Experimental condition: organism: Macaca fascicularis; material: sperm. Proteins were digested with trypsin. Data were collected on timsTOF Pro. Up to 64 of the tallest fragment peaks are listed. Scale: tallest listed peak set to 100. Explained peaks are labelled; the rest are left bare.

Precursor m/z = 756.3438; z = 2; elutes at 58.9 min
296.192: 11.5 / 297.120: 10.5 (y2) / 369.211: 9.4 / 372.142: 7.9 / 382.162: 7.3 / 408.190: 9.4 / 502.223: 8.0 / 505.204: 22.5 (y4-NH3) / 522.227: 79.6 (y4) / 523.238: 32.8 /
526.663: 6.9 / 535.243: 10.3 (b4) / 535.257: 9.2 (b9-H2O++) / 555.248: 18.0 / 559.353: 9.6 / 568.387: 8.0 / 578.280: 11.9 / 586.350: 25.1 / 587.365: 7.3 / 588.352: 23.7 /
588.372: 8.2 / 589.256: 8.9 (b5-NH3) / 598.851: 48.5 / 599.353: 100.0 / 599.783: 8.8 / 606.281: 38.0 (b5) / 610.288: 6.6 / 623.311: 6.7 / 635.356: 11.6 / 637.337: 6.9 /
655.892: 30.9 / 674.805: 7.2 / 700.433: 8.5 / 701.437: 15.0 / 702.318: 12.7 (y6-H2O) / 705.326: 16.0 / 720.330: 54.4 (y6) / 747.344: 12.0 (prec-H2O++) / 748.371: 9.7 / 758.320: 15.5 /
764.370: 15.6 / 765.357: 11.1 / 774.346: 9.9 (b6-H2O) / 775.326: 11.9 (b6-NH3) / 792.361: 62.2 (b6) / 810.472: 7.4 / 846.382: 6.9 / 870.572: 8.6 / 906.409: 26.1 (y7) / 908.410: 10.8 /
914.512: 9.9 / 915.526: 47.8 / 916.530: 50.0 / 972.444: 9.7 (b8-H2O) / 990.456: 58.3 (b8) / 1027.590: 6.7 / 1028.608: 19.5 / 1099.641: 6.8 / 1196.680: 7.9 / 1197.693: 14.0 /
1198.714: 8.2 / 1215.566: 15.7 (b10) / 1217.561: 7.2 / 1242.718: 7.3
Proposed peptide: DKYQAWPTPQMF 90%
Chemical formula: C71H98N16O19S | Share of listed intensity explained: 38% | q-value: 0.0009 | Measured neutral mass: 1510.673 Da | Specificity: one end was not made by the enzyme